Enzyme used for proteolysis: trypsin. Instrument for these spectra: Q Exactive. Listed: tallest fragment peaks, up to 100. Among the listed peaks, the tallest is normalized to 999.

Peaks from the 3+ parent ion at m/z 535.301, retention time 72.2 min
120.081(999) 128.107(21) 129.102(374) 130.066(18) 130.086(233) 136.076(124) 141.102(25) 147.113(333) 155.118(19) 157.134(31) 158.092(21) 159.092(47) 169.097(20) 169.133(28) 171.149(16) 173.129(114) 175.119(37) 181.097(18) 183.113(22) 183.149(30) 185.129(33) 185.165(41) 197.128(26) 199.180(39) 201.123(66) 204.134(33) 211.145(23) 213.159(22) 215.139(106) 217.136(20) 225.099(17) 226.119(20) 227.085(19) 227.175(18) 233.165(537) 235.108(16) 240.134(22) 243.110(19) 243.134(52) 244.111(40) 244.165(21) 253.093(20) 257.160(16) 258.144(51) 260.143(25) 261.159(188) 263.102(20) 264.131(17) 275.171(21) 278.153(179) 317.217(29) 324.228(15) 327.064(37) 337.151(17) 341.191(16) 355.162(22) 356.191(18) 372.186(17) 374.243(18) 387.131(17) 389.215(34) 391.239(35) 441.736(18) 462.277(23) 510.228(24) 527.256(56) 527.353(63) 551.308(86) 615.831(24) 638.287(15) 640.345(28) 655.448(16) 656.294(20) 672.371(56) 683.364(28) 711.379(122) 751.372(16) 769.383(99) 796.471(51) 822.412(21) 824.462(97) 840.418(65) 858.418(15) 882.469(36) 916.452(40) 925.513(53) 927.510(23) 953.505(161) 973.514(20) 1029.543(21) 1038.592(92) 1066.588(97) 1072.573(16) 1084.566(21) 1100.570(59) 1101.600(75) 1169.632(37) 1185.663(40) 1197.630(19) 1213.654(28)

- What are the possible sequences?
  LFLEPSRADIALMK (confidence 99%)

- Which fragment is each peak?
  147.11 y1, 278.15 y2, 391.24 y3, 462.28 y4, 1101.60 y10, 551.31 y10(2+), 615.83 y11(2+), 672.37 y12(2+), 261.16 b2, 374.24 b3, 1029.54 b9, 1213.65 b11, 129.10 y1-H2O, 130.09 y1-NH3, 260.14 y2-H2O, 1084.57 y10-NH3, 233.17 a2, 1185.66 a11, 157.13 internal-IA-CO, 185.13 internal-IA, 215.14 internal-LE-CO, 243.13 internal-LE, 341.19 internal-PSR, 527.26 internal-PSRAD, 640.35 internal-PSRADI, 120.08 imm(F)

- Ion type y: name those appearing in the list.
  y1, y2, y3, y4, y10, y11 and y12.